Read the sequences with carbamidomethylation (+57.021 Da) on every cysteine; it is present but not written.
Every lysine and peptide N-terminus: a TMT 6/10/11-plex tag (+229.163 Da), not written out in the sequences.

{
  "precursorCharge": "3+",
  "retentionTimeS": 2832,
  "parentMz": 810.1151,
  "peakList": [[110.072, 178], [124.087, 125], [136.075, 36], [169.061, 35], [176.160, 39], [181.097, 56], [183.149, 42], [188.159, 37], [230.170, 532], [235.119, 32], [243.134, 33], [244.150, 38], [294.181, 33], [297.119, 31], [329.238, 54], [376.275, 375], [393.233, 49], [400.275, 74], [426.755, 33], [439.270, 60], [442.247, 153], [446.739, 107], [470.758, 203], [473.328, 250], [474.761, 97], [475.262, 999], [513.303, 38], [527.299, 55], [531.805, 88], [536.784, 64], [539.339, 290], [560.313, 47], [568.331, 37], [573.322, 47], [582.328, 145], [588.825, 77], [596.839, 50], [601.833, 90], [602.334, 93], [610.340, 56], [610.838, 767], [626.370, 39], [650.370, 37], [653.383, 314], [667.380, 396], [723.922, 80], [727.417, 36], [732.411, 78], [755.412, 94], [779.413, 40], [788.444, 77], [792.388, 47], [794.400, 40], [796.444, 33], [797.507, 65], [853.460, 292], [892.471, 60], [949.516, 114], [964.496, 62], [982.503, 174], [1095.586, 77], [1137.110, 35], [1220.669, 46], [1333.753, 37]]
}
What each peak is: 376.275 is y1+ +K | 539.339 is y2+ +Y | 796.444 is y4+ +QE | 853.460 is y5+ +G | 982.503 is y6+ +E | 1095.586 is y7+ +I | 949.516 is b4+ | 475.262 is b4++ | 531.805 is b5++ +I | 582.328 is b6++ +T | 1220.669 is b7+ +G | 610.838 is b7++ | 1333.753 is b8+ +L | 667.380 is b8++ | 723.922 is b9++ +I | 788.444 is b10++ +E | 650.370 is y3-H2O+ | 779.413 is y4-NH3+ | 964.496 is y6-H2O+ | 573.322 is b6-H2O++ | 601.833 is b7-H2O++ | 243.134 is internal-IE | 136.075 is immonium Y | 230.170 is cleaved tag | 602.334 is b7-H2O++ M+1
Best match: SKCDITGLIEGQEYK
Certainty: confident
Modified residues: only the fixed ones
Chemical formula: C98[13C]12H181N22[15N]3O33S
Theoretical neutral mass: 2427.3288 Da
Mass error: -2.2 ppm
Explained intensity: 63%
Bond coverage: 10 of 14
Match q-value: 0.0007
Source protein: Titin (Ttn, A2ASS6)
Residues: 17041-17055
Precursor neutral mass: 2427.323 Da
Stretches of unproven order: S1-D4, Q12-E13

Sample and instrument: Species sampled: Mus musculus. The sample: strain: C57BL/6 background; material: tibialis anterior muscle; health: mixed: healthy and Duchenne muscular dystrophy models; multiplexed genotypes: wild type, mdx, mdx52 (3 mice each); fraction: IEF fraction 63. The protein sample was treated with trypsin for digestion. Instrument: Q Exactive, HCD.